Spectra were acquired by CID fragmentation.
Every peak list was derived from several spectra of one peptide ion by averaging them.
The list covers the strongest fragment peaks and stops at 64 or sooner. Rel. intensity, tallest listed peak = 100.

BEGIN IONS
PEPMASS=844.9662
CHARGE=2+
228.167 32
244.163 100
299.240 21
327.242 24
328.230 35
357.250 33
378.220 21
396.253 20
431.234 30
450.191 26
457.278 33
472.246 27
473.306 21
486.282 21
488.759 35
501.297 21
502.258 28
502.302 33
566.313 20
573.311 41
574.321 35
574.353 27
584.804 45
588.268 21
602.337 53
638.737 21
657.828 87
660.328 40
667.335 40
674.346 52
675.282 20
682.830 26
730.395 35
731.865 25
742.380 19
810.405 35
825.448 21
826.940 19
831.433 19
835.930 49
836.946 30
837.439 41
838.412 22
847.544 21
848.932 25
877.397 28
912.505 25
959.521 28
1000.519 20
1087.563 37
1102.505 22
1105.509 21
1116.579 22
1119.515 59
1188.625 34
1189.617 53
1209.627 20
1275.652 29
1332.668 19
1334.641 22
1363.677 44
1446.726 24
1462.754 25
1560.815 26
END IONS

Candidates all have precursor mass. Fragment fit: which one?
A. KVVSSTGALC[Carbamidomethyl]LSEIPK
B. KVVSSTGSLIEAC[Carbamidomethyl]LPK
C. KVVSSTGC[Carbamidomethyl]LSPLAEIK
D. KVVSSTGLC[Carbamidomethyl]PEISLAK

The answer is A, KVVSSTGALC[Carbamidomethyl]LSEIPK. Matched b and y ions by option: 17 for A, 11 for B, 9 for C and 8 for D.

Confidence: firm
Identified fragments: 244.163: y(2) +PK, 357.250: y(3) +I, 486.282: y(4) +E, 573.311: y(5) +S, 959.521: y(8) +LC[Carbamidomethyl]L, 1087.563: y(10) +GA, 1188.625: y(11) +T, 1275.652: y(12) +S, 1560.815: y(15) +VVS, 228.167: b(2) +KV, 327.242: b(3) +V, 501.297: b(5) +SS, 602.337: b(6) +T, 730.395: b(8) +GA, 502.258: b(10)^2 +LC[Carbamidomethyl], 1116.579: b(11) +L, 1332.668: b(13) +SE, 396.253: b(4)-H2O, 825.448: b(9)-H2O, 657.828: b(13)-H2O^2, 299.240: a(3), 473.306: a(5), 574.353: a(6), 835.930: p-H2O^2